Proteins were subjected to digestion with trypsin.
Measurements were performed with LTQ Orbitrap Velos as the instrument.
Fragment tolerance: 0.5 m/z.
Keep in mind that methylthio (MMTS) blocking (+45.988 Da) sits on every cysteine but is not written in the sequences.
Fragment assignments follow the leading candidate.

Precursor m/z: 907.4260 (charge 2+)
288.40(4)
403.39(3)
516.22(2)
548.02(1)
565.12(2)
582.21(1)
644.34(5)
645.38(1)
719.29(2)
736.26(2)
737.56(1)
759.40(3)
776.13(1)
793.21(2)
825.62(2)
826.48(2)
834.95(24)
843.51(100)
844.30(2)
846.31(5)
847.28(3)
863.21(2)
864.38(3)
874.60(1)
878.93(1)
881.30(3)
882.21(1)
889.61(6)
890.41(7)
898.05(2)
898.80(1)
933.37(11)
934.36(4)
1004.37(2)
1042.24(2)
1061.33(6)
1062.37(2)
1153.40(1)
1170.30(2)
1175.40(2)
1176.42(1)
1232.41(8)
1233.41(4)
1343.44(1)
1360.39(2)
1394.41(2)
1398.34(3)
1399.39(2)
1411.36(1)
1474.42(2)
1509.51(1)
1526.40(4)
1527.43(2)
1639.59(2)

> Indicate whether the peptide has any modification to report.
No modification to report.

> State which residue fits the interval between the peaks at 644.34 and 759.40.
Gap 115.06: aspartate (D), residue mass 115.03.

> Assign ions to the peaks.
644.34 y5; 645.38 y5 isotope; 759.40 y6; 843.51 y16 2+; 846.31 y7; 847.28 y7 isotope; 864.38 b10-NH3; 881.30 b10; 882.21 b10 isotope; 933.37 y8; 934.36 y8 isotope; 1061.33 y10; 1062.37 y10 isotope; 1232.41 y12; 1233.41 y12 isotope; 1526.40 b16; 1527.43 b16 isotope

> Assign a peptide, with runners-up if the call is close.
* GAPNNQGNGASSDQIDLR (confidence 0.99)

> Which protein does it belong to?
K Homology domain-containing protein (BEMITA_LOCUS12439, A0A9P0AMS1), residues 102 to 119.

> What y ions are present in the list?
y5, y6, y7, y8, y10, y12 and y16.

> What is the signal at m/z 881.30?
For m/z 881.30, the assignment is b10: the first 10 residues (GAPNNQGNGA), charge 1+.

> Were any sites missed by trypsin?
No missed sites.